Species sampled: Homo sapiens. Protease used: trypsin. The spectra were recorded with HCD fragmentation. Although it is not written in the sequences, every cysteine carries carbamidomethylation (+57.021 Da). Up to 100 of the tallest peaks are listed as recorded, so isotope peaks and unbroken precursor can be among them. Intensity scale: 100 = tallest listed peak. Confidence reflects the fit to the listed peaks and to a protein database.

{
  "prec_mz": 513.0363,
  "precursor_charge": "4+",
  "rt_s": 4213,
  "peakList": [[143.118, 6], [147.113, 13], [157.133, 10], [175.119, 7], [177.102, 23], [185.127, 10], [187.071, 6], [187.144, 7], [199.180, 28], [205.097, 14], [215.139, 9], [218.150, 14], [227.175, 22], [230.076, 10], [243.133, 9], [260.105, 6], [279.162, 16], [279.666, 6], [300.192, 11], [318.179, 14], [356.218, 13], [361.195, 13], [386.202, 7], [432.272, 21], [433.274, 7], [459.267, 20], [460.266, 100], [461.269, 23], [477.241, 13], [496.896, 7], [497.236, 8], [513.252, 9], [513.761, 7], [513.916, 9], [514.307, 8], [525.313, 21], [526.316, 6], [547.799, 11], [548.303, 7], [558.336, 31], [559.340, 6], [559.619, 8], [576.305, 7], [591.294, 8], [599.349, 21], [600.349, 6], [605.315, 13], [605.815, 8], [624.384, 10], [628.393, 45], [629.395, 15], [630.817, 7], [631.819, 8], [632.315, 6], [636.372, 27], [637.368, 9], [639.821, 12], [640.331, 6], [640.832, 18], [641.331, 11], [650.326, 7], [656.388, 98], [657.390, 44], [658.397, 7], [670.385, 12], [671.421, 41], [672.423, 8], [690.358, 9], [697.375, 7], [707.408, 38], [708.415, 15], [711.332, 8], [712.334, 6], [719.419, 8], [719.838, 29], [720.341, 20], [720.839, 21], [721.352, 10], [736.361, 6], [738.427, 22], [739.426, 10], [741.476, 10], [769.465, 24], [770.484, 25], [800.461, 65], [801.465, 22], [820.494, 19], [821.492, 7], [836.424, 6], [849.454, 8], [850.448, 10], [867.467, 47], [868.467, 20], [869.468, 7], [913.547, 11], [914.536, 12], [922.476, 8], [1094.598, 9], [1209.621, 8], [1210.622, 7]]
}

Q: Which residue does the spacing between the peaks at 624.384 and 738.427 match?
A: The separation is 114.043, consistent with asparagine (N) at residue mass 114.043.

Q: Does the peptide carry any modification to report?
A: Yes, this peptide has deamidation on Q13.

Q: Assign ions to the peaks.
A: 147.113 y1, 218.150 y2, 525.313 y5, 624.384 y6, 738.427 y7, 867.467 y8, 1094.598 y11, 547.799 y11 2+, 1209.621 y12, 605.315 y12 2+, 640.832 y13 2+, 697.375 y14 2+, 361.195 b3, 460.266 b4, 279.162 b5 2+, 656.388 b6, 769.465 b7, 850.448 y8-NH3, 631.819 y13-H2O 2+, 432.272 a4, 628.393 a6, 741.476 a7, 230.076 int. DGG, 279.666 b5 2+ 13C, 433.274 a4 13C, 461.269 b4 13C, 526.316 y5 13C, 548.303 y11 2+ 13C, 605.815 y12 2+ 13C, 629.395 a6 13C, 632.315 y13-H2O 2+ 13C, 641.331 y13 2+ 13C, 657.390 b6 13C, 658.397 b6 13C2, 739.426 y7 13C, 868.467 y8 13C, 869.468 y8 13C2, 1210.622 y12 13C

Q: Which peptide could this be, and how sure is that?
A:
1) RFGVPVIADGGIQ[Deamidated]NVGHIAK 95%

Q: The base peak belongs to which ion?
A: The peak at m/z 460.266 comes from b4, that is, the first 4 residues (RFGV), charge 1+.

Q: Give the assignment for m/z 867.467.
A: m/z 867.467 is y8: the last 8 residues (QNVGHIAK), charge 1+.

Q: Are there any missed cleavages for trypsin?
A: 1; cleavage was missed after R1.